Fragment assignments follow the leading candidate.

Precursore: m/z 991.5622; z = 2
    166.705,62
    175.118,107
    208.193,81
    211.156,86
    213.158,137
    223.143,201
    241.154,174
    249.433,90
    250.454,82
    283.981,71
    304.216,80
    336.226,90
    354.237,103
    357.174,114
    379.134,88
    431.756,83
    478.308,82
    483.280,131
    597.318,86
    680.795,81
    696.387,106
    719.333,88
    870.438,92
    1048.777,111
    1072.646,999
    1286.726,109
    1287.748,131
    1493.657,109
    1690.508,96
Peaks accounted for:
175.118 y1
1072.646 y10
1286.726 y12
241.154 b2
354.237 b3
483.280 b4
597.318 b5
696.387 b6
223.143 b2-18
336.226 b3-18
213.158 a2
357.174 int IEN
Best match: [Delta:H(2)C(2)]-ITIENVVDPSIIGGFILR, probability 40%

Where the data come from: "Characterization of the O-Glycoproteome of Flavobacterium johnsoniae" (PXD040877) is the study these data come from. Sample from Flavobacterium johnsoniae UW101. Experimental condition: strain: UW101; material: soluble fraction; extract: SDS-PAGE gel bands, trypsin digest. The sample was digested using trypsin. Acquisition instrument: Orbitrap Fusion Lumos.